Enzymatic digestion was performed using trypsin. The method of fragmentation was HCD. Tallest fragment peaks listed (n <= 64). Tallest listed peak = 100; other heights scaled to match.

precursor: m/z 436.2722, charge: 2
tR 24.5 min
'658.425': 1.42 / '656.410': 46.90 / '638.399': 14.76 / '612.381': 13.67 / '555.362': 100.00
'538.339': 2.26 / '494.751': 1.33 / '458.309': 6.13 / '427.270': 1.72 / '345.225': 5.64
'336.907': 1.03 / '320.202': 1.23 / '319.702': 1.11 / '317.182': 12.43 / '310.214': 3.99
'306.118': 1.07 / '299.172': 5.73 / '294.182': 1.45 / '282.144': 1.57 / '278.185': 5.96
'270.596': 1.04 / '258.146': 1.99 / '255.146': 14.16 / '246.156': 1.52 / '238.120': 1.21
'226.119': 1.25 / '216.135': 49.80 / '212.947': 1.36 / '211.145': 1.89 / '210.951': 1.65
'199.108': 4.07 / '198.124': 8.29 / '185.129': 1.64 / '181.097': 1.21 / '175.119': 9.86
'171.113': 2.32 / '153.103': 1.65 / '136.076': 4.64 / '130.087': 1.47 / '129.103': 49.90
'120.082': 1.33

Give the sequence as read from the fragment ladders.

The 2+ precursor ion, m/z 436.2722, has neutral mass 870.530 Da.

From the C-terminus, the y series, with water plus one proton (19.018) as its origin:
y1 175.119: +156.101 = R
y2 246.156: +71.037 = A
y3 345.225: +99.069 = V
y4 458.309: +113.084 = L/I
y5 555.362: +97.053 = P
y6 656.410: +101.048 = T
Spacing between the final y ion and MH+: 215.13 = tentatively K + S, order unknown

Beginning at a proton (1.007), read the b ions from the N-terminus:
b2 216.135: +215.128 = tentatively K + S, order unknown
b3 317.182: +101.047 = T

These steps get as far as <gap 215.128>TPLVAR, leaving the gaps open. Any L could be I.

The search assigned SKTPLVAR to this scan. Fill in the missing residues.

215.128: SK, 215.127 by calculation
Peptide mass: 870.529 Da (calculated).

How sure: 99%
Fragment matches:
555.362 y5
216.135 b2
656.410 y6
638.399 y6-18
317.182 b3
175.119 y1
198.124 b2-18
458.309 y4
278.185 y5^2
299.172 b3-18
345.225 y3
199.108 b2-17
310.214 int. PLV
171.113 int. VA
538.339 y5-17
211.145 int. PL
427.270 precursor-18^2
246.156 y2
319.702 y6-18^2